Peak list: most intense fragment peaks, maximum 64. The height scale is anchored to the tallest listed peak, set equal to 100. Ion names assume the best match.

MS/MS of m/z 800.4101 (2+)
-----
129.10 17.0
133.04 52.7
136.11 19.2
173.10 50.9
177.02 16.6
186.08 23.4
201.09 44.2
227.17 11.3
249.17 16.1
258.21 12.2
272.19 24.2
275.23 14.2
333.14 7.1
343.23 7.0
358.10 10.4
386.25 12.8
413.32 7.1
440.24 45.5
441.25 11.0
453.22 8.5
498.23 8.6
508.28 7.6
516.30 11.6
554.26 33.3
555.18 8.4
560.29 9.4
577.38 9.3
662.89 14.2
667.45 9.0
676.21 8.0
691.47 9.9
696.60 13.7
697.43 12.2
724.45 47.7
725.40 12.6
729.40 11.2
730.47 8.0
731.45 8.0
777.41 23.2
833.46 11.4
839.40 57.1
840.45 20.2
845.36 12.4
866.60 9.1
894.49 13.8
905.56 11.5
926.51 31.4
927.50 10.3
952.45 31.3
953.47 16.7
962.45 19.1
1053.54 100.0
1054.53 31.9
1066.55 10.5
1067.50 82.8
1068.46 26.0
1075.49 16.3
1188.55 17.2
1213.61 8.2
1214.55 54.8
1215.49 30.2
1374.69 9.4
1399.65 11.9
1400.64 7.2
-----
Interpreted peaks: 272.19 [y2 +PR], 343.23 [y3 +A], 440.24 [y4 +P], 554.26 [y5 +N], 667.45 [y6 +I], 724.45 [y7 +G], 839.40 [y8 +D], 952.45 [y9 +L], 1067.50 [y10 +N[Deamidated]], 1214.55 [y11 +F], 1399.65 [y13 +GQ], 201.09 [b2 +SL], 258.21 [b3 +G], 386.25 [b4 +Q], 691.47 [y13-H2O++], 516.30 [b5-NH3], 173.10 [a2], 358.10 [a4], 441.25 [y4 iso1], 555.18 [y5 iso1], 725.40 [y7 iso1], 840.45 [y8 iso1], 953.47 [y9 iso1], 1068.46 [y10 iso1], 1215.49 [y11 iso1], 1400.64 [y13 iso1]
Proposed sequence: SLGQFN[Deamidated]LDGINPAPR (0.90)
Modified residues: deamidation on N6; Mass error: +0.2 ppm; Explained intensity: 52%; Cleavages seen: 12 of 14; Observed mass: 1598.806 Da; Order not shown by the fragments: S1-L2, P14-R15

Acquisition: enzyme=trypsin. Fragmentation: HCD; instrument: Orbitrap Fusion. Low-resolution MS/MS; allow 0.5 m/z on fragment masses.